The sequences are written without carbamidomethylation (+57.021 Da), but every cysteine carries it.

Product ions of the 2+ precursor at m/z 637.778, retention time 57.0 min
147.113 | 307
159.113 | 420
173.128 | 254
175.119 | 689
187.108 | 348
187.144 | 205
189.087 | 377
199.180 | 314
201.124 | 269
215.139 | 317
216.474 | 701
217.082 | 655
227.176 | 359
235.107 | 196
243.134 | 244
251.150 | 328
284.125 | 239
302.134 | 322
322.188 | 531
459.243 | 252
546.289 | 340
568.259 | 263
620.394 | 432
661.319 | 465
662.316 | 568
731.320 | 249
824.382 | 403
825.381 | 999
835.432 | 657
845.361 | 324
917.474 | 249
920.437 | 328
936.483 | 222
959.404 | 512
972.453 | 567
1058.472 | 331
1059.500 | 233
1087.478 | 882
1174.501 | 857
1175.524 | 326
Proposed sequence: SEVNNYMDFR (secure)
Chemical formula: C54H79N15O19S
Calculated monoisotopic mass: 1273.5397 Da
Share of listed intensity explained: 24%
Backbone bonds with an ion: 7 of 9
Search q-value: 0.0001
Residues whose order the peaks leave open: S1-E2, M7-D8
Ions assigned: 175.119 -> y1, 322.188 -> y2, 568.259 -> y4, 731.320 -> y5, 845.361 -> y6, 959.404 -> y7, 1058.472 -> y8, 217.082 -> b2, 189.087 -> a2
Looks chimeric with: VSDFYDIEER (2+, m/z 636.79): 187.108 -> b2, 302.134 -> b3, 546.289 -> y4, 661.319 -> y5, 824.382 -> y6

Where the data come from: The sample was prepared from Bos taurus. Recorded for this sample: material: testes parenchyma. The protease here was trypsin. Acquisition: HCD on Q Exactive.